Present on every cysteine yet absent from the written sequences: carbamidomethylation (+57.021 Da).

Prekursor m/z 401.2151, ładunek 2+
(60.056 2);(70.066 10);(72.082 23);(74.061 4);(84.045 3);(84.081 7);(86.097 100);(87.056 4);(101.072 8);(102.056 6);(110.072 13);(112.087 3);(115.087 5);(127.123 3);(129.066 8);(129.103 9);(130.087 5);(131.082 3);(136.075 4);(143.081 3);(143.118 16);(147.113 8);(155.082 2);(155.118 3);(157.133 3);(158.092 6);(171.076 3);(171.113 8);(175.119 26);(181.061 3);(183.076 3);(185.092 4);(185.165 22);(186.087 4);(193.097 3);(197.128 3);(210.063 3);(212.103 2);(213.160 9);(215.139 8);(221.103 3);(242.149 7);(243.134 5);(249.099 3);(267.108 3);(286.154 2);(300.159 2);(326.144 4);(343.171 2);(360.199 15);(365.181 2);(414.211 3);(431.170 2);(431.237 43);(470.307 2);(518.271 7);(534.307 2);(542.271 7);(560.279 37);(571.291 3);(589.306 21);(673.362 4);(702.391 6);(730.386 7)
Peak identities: y1 +R at 175.119 | y3 +GQ at 360.199 | y4 +A at 431.237 | y5 +E at 560.279 | y6 +L at 673.362 | y7 +G at 730.386 | b2 +AG at 129.066 | b3 +L at 242.149 | y1-NH3 at 158.092 | y2-NH3 at 286.154 | y3-NH3 at 343.171 | y4-NH3 at 414.211 | y5-H2O at 542.271 | a2 at 101.072 | internal GL-CO at 143.118 | internal GL at 171.113 | internal GQ at 186.087 | internal LE-CO at 215.139 | internal LE at 243.134 | E-H2O immonium at 84.045 | L/I immonium at 86.097 | E immonium at 102.056 | R-NH3 immonium at 112.087
Ranking: {"AGLEAGQR": "very high"}
Formula: C32H56N12O12; Calculated mass: 800.4141 Da; Precursor error: +2.0 ppm; Bonds covered: 6 of 7; Protein match: Na(+)/H(+) exchange regulatory cofactor-like protein nrfl-1 (nrfl-1, G5EDM4); Precursor neutral mass: 800.416 Da

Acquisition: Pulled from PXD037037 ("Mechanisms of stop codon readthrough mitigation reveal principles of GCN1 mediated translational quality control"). The study covers Caenorhabditis elegans and Homo sapiens. The proteins underwent trypsin digestion. Note that the data were acquired on Q Exactive HF with HCD fragmentation.